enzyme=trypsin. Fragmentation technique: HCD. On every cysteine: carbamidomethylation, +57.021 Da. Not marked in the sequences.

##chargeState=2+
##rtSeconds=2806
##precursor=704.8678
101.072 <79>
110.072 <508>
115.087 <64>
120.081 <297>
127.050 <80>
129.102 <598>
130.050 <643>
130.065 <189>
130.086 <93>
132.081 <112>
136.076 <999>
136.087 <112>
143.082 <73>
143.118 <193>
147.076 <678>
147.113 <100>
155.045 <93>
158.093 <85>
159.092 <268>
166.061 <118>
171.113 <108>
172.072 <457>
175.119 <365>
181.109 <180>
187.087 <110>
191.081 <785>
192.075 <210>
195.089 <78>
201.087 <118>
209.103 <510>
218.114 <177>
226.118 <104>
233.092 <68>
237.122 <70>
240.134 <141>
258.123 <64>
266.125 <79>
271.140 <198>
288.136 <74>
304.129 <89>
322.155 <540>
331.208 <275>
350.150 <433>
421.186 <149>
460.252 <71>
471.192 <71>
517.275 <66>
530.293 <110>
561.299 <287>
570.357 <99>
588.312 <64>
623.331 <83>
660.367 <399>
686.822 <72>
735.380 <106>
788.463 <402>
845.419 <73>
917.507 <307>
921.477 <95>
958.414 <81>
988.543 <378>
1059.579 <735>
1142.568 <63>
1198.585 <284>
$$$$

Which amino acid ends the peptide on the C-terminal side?
Arginine, R.

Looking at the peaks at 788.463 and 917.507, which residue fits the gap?
Here the gap is 129.044, a match for glutamate (E) with its residue mass of 129.043.

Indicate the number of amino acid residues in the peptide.
Length: 12 residues.

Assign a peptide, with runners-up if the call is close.
- YWAAEKVTEGVR	99%

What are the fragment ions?
175.119 y1 | 331.208 y3 | 460.252 y4 | 561.299 y5 | 660.367 y6 | 788.463 y7 | 917.507 y8 | 988.543 y9 | 1059.579 y10 | 530.293 y10^2 | 623.331 y11^2 | 350.150 b2 | 421.186 b3 | 158.093 y1-NH3 | 322.155 a2 | 115.087 internal AA-CO | 143.082 internal AA | 201.087 internal AE | 258.123 internal WA | 136.076 Imm-Y | 159.092 Imm-W

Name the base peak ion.
The signal at m/z 136.076 corresponds to Imm-Y, namely the immonium ion of tyrosine.